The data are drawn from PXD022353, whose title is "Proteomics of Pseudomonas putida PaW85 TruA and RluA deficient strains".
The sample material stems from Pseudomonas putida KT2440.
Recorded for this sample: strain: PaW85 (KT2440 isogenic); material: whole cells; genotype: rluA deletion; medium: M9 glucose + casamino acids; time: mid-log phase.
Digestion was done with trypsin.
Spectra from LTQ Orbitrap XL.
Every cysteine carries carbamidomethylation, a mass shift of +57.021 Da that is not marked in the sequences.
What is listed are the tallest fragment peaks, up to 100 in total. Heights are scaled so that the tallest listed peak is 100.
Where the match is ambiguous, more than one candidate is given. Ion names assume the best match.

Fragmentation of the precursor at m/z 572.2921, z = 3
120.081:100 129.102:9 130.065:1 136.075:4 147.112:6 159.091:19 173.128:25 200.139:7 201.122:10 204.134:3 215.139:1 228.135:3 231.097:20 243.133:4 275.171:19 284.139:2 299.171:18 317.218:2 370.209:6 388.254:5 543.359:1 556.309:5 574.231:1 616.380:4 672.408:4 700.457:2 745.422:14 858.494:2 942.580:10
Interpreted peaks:
147.11,y1
317.22,y3
616.38,y5
745.42,y6
228.14,b2
574.23,b5
129.10,y1-H2O
200.14,a2
159.09,imm W
Interpretation: NLCDAPWIEWIAVK
Match confidence: secure, 99%
Also possible: none in contention
Mods: only the fixed ones
Bonds covered: 6 of 13
Measured neutral mass: 1713.854 Da
Order not shown by the fragments: N1-L2, C3-A5, P6-I8, W10-I11, A12-V13